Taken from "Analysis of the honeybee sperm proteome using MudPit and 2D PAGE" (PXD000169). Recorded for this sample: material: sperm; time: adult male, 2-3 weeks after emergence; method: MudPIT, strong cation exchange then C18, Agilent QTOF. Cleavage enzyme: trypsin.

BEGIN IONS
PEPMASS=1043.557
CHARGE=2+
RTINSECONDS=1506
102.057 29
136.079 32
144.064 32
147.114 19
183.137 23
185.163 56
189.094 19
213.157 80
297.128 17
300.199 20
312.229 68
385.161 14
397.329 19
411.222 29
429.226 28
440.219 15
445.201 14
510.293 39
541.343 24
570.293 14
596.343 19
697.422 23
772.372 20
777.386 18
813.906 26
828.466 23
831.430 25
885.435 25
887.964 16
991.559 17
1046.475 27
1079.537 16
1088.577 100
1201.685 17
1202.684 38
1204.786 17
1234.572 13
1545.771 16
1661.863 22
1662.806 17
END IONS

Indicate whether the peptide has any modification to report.
No, none.

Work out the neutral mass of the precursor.
2085.099 Da, the result of (m/z minus 1.00728) times 2.

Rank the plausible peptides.
VLVISEEDLPYMRPPLSK 99%

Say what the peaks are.
147.11 -> y1 +K | 541.34 -> y5 | 697.42 -> y6 +R | 828.47 -> y7 +M | 991.56 -> y8 +Y | 1088.58 -> y9 +P | 1201.69 -> y10 +L | 1661.86 -> y14 | 831.43 -> y14++ | 887.96 -> y15++ +I | 213.16 -> b2 +VL | 312.23 -> b3 +V | 885.44 -> b8 | 1545.77 -> b13 | 185.16 -> a2 | 102.06 -> imm. E

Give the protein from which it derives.
Apoptosis-inducing factor 1, mitochondrial (LOC412212, A0A7M7GQU6), residues 201 to 218.

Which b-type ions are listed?
b2, b3, b8 and b13.

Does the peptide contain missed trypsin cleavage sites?
There are none.